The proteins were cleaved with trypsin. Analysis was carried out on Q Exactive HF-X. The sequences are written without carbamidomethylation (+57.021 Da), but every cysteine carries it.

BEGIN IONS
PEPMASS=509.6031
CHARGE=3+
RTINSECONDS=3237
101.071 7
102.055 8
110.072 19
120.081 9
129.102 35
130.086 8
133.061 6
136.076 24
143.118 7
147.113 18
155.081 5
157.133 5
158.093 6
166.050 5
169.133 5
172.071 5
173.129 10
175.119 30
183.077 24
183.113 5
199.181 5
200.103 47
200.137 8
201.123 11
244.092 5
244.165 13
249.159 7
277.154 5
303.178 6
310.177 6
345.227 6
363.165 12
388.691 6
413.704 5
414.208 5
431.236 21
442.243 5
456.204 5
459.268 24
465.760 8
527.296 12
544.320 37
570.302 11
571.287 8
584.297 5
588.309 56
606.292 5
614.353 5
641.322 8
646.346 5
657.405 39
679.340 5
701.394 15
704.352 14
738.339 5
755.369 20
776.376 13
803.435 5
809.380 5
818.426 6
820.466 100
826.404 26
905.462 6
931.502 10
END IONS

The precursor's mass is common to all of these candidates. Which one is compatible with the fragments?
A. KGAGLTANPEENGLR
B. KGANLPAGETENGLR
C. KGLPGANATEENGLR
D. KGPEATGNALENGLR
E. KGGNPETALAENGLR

D, peptide KGPEATGNALENGLR. b and y ions matched to peaks: 4 for A, 4 for B, 4 for C, 10 for D and 5 for E.

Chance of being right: 0.99
Interpreted peaks: y1+ (175.12); y3+ (345.23); y4+ (459.27); y5+ (588.31); y6+ (701.39); b6+ (584.30); b7+ (641.32); b8+ (755.37); b9+ (826.40); b9++ (413.70); y1-NH3+ (158.09); y4-NH3+ (442.24); y5-H2O+ (570.30); y5-NH3+ (571.29); b8-NH3+ (738.34); b9-NH3+ (809.38); Imm-E (102.06); b9++ 13C (414.21)